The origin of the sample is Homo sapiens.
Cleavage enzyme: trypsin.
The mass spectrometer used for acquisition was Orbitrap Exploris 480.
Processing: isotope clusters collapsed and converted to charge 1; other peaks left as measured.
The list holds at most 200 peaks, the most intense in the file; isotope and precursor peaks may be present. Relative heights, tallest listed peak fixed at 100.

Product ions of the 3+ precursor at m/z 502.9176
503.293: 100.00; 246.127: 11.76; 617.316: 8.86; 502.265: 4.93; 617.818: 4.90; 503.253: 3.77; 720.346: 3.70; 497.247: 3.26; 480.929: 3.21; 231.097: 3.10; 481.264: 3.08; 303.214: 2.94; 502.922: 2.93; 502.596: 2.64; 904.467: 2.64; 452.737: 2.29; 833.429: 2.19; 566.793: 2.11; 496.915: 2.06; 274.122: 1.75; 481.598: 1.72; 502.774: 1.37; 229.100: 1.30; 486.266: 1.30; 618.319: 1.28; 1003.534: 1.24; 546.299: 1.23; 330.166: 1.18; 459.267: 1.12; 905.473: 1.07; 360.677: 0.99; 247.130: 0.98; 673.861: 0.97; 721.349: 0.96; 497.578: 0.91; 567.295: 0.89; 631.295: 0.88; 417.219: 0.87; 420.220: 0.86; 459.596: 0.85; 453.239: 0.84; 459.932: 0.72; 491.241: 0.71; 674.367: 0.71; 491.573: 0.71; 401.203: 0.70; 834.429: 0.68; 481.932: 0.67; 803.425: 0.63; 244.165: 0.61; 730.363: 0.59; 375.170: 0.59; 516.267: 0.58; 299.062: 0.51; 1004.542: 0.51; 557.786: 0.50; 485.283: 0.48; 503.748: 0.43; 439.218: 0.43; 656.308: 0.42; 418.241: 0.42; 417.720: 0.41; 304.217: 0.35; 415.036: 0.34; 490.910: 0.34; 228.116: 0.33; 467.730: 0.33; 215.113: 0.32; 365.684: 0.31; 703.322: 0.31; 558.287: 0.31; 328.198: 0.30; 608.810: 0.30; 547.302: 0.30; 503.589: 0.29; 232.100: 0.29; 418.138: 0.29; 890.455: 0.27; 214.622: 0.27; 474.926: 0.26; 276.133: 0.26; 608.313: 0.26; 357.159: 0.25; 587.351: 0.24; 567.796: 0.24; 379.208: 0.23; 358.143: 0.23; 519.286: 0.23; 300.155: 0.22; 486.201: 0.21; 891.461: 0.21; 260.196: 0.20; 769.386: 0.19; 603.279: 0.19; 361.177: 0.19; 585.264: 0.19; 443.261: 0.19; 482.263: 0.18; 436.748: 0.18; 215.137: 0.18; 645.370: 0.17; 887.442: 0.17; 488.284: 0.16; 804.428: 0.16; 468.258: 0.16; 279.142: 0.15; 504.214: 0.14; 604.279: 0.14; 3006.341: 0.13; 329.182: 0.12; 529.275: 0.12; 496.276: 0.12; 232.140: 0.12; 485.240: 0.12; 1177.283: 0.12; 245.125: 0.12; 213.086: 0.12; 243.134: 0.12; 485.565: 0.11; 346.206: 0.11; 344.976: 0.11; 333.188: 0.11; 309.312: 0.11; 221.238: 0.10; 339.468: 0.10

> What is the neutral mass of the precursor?
1505.731 Da, where the mass equals 3 times (m/z − 1.00728).

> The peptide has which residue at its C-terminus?
R, arginine.

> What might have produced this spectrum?
C(cam)LTEVALC(pam)QDKR
Posterior probability: 90%

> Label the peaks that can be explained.
303.214 y2; 418.241 y3; 546.299 y4; 720.346 y5; 360.677 y5^2; 833.429 y6; 417.219 y6^2; 904.467 y7; 452.737 y7^2; 1003.534 y8; 566.793 y9^2; 617.316 y10^2; 673.861 y11^2; 274.122 b2; 375.170 b3; 603.279 b5; 529.275 y4-NH3; 703.322 y5-NH3; 887.442 y7-NH3; 557.786 y9-H2O^2; 608.313 y10-H2O^2; 357.159 b3-H2O; 486.201 b4-H2O; 585.264 b5-H2O; 656.308 b6-H2O; 769.386 b7-H2O; 246.127 a2; 496.915 precursor-H2O^3; 497.247 precursor-NH3^3; 502.922 precursor^3; 213.086 internal TE-H2O; 215.137 internal LT; 231.097 internal TE; 300.155 internal EVA; 330.166 internal TEV; 401.203 internal TEVA; 418.138 internal C(pam)QD; 232.100 internal TE isotope; 247.130 a2 isotope; 304.217 y2 isotope; 361.177 y5^2 isotope; 417.720 y6^2 isotope; 453.239 y7^2 isotope; 497.578 precursor-NH3^3 isotope; 503.253 precursor^3 isotope; 503.589 precursor^3 2nd isotope; 547.302 y4 isotope; 558.287 y9-H2O^2 isotope; 567.295 y9^2 isotope; 567.796 y9^2 2nd isotope; 604.279 b5 isotope; 608.810 y10-H2O^2 isotope; 617.818 y10^2 isotope; 618.319 y10^2 2nd isotope; 674.367 y11^2 isotope; 721.349 y5 isotope; 834.429 y6 isotope; 905.473 y7 isotope; 1004.542 y8 isotope

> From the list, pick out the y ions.
y2, y3, y4, y5, y6, y7, y8, y9, y10 and y11.

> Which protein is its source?
Serine-protein kinase ATM (ATM, Q13315), residues 458 to 469.

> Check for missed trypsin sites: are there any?
Yes, 1: after K11.